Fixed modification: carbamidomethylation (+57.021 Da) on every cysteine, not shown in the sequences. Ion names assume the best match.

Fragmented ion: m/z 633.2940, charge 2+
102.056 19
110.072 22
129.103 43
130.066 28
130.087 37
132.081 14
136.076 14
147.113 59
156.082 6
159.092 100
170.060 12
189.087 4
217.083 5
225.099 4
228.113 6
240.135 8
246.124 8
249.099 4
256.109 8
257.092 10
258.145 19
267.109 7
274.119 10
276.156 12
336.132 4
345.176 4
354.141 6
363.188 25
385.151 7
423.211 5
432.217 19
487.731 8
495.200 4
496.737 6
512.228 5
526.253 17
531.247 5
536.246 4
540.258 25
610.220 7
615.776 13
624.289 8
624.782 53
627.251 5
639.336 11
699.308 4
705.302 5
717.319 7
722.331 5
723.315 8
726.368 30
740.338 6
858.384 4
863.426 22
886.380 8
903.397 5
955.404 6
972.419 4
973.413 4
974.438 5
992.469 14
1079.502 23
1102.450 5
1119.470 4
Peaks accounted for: y1 = 147.11 | y2 = 276.16 | y3 = 363.19 | y4 = 526.25 | y5 = 639.34 | y6 = 726.37 | y7 = 863.43 | y7²⁺ = 432.22 | y8 = 992.47 | y8²⁺ = 496.74 | y9 = 1079.50 | y9²⁺ = 540.26 | b2 = 274.12 | b5 = 627.25 | b6 = 740.34 | b7 = 903.40 | b9 = 1119.47 | y1-H2O = 129.10 | y1-NH3 = 130.09 | y2-H2O = 258.15 | y3-H2O = 345.18 | y7-H2O²⁺ = 423.21 | y8-H2O²⁺ = 487.73 | y9-H2O²⁺ = 531.25 | b2-H2O = 256.11 | b3-H2O = 385.15 | b6-H2O = 722.33 | b8-H2O = 972.42 | a2 = 246.12 | p-H2O²⁺ = 624.29 | p-NH3²⁺ = 624.78 | int SE-CO = 189.09 | int SE = 217.08 | int HS = 225.10 | int EH-H2O = 249.10 | int EH = 267.11 | int SEH-H2O = 336.13 | int SEH = 354.14 | imm. E = 102.06 | imm. H = 110.07 | imm. Y = 136.08 | imm. W = 159.09
Rank 1: WSEHSLYSEK, 99%
PTMs: none
Calculated monoisotopic mass: 1264.5724 Da
Precursor mass error: +0.8 ppm
Bond coverage: 9 of 9
Species: Paracoccus denitrificans
Precursor neutral mass: 1264.573 Da

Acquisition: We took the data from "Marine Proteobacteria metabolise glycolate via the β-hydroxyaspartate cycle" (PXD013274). Sample from Paracoccus denitrificans PD1222. Sample details: strain: PD1222; material: cells; time: mid-exponential phase; extract: SDS lysate, tryptic peptides (SP3). For digestion, trypsin was used. MS instrument: Q Exactive.